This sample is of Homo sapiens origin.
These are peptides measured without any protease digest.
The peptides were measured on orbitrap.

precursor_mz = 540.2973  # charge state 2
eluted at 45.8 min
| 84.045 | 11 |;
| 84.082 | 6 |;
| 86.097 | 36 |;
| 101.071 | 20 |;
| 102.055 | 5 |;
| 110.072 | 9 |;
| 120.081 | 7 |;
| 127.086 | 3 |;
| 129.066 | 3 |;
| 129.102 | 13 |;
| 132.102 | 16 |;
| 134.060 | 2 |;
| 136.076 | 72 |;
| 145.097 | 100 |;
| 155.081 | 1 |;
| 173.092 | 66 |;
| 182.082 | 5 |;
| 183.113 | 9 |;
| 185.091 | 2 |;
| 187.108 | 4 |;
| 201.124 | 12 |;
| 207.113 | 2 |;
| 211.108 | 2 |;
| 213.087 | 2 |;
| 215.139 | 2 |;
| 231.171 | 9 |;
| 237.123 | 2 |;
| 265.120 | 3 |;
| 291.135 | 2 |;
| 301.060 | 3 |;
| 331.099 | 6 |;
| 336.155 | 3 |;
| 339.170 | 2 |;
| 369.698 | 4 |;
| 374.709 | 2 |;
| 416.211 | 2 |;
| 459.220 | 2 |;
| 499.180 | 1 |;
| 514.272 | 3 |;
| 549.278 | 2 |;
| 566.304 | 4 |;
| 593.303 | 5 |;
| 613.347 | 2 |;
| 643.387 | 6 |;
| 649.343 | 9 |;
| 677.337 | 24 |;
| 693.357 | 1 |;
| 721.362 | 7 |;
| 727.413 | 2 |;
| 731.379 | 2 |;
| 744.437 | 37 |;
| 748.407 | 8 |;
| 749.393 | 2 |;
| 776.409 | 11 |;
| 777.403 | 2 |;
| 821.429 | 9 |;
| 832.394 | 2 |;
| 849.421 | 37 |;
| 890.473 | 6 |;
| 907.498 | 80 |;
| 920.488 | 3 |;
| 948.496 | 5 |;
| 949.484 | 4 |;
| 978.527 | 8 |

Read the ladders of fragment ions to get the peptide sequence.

The precursor's neutral mass is 1078.580 Da, given m/z 540.2973 and charge 2+.

y series (read from the C-terminus; start 19.018, water plus a proton):
y1 132.102: +113.084 = L/I
y2 231.171: +99.069 = V
y ion 643.387: +412.216 = an unresolved gap
y ion 744.437: +101.050 = T
y ion 907.498: +163.061 = Y
y ion 978.527: +71.029 = A
Difference between MH+ and the last y ion: 101.06 = T

b series | from N-terminus | start H+ (1.007):
b2 173.092: +172.085 = perhaps A + T (order unknown)
b3 336.155: +163.063 = Y
b5 593.303: +257.148 = perhaps E + K, or R + T (order unknown)
b6 721.362: +128.059 = Q
b7 849.421: +128.059 = Q
b8 948.496: +99.075 = V
Subtract the last b ion from the whole peptide (MH+, less water): 113.08 = L/I

From b 593.303, y 643.387 and the neutral mass: 156.10 = R

Peptide: TAYTRQQVL | calculated mass: 1078.577 Da. The ladders do not distinguish L from I.

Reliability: high
Identified fragments: 84.045 [immonium Q-NH3], 86.097 [immonium L/I], 101.071 [immonium Q], 132.102 [y1+], 136.076 [immonium Y], 145.097 [a2+], 155.081 [b2-H2O+], 173.092 [b2+], 231.171 [y2+], 237.123 [int(YT-CO)], 265.120 [int(YT)], 336.155 [b3+], 416.211 [b7-H2O++], 514.272 [int(TRQQ)], 549.278 [int(YTRQ)], 593.303 [b5+], 643.387 [y5+], 721.362 [b6+], 727.413 [y6-NH3+], 744.437 [y6+], 821.429 [a7+], 832.394 [b7-NH3+], 849.421 [b7+], 890.473 [y7-NH3+], 907.498 [y7+], 948.496 [b8+], 978.527 [y8+]